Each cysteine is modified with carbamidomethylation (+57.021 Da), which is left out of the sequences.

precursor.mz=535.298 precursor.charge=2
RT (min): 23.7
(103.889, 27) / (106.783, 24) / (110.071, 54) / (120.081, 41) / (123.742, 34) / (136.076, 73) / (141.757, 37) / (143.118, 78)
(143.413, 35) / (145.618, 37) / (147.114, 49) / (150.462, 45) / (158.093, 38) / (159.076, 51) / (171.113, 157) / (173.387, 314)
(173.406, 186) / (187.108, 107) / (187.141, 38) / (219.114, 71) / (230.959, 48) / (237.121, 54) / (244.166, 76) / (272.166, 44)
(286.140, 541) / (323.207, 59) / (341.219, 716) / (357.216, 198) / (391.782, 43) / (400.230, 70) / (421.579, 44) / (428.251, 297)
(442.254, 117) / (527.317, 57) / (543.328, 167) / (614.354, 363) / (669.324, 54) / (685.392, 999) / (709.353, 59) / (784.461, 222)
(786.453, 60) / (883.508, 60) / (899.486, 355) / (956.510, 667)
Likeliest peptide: LGDVASVSPPK (0.99)
Molecular formula: C47H80N12O16
Backbone bonds with an ion: 10 of 10
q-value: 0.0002
From protein: Membrane protein YdfJ (ydfJ, A0A0D8FVR7)
Species: Ferrimicrobium acidiphilum
Precursor neutral mass: 1068.581 Da
Order taken from the database: none
Fragment ions:
a2: 143.118
y1: 147.114
internal AS: 159.076
b2: 171.113
internal SV: 187.108
y2: 244.166
b3: 286.140
y3-H2O: 323.207
y3: 341.219
internal VASV: 357.216
y4: 428.251
y5: 527.317
y6: 614.354
y7: 685.392
y8: 784.461
y9: 899.486
y10: 956.510

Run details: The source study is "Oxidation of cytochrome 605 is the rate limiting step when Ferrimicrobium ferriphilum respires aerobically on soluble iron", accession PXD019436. In terms of species, the sample is from Ferrimicrobium acidiphilum DSM 19497. Cells lysed in 1% SDS with sonication, reduced with TCEP, alkylated with iodoacetamide, chloroform-methanol precipitated, trypsin digested, SepPak cleaned, basic reverse phase fractionated into 12 fractions; nano C18 LC on Orbitrap Fusion, DDA HCD. Sample conditions: run type: fraction series; strain: DSM 19497; material: cells; fraction: basic reverse phase fraction 07. Protease used: trypsin. Spectra were recorded on Orbitrap Fusion using HCD fragmentation.